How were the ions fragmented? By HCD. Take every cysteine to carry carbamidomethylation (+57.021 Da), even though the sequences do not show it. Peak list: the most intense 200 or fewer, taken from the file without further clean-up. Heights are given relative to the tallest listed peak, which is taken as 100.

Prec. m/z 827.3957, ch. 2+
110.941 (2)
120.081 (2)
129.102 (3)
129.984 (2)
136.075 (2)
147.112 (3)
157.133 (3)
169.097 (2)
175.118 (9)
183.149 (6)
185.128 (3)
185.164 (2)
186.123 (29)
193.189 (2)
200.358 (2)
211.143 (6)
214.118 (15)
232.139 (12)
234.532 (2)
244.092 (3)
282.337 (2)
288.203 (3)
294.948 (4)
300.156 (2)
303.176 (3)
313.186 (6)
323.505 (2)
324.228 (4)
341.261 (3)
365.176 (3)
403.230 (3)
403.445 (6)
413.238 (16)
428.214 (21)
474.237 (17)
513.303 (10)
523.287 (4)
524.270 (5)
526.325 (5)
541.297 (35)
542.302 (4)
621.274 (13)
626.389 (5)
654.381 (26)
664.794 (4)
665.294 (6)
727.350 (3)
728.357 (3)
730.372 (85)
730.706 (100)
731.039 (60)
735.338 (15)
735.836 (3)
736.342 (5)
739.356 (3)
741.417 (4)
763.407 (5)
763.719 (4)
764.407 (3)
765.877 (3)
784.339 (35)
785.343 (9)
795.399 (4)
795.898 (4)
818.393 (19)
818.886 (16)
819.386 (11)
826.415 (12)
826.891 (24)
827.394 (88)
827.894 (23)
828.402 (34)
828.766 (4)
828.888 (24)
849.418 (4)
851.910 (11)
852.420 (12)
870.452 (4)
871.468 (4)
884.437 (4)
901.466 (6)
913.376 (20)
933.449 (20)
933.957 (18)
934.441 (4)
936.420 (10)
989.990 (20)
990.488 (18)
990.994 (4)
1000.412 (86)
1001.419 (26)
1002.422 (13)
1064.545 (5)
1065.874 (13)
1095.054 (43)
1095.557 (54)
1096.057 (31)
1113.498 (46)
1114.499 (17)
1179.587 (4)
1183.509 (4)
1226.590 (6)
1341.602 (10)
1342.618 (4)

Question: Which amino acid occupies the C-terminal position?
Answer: Arginine (R)

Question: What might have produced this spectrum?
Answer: ALQDLLSEYM(+15.99)GNAGR
Chance of being right: 99%

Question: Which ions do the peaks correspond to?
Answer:
827.394,precursor^2
1000.412,y9
1113.498,y10
541.297,b5
784.339,y7
828.402,precursor^2 2nd isotope
654.381,b6
1001.419,y9 isotope
827.894,precursor^2 isotope
428.214,b4
913.376,y8
818.393,precursor-18^2
474.237,y5
1114.499,y10 isotope
735.338,y13^2
621.274,y6
1002.422,y9 2nd isotope
232.139,y2
513.303,a5
936.420,y9-64
1341.602,y12
785.343,y7 isotope
175.118,y1
1226.590,y11
313.186,b3
524.270,b5-17
626.389,a6
736.342,y13^2 2nd isotope
741.417,b7
795.898,precursor-64^2 isotope
870.452,b8
542.302,b5 isotope
795.399,precursor-64^2
523.287,b5-18
157.133,a2
185.128,b2
735.836,y13^2 isotope
244.092,int. QD
303.176,y3
136.075,immonium Y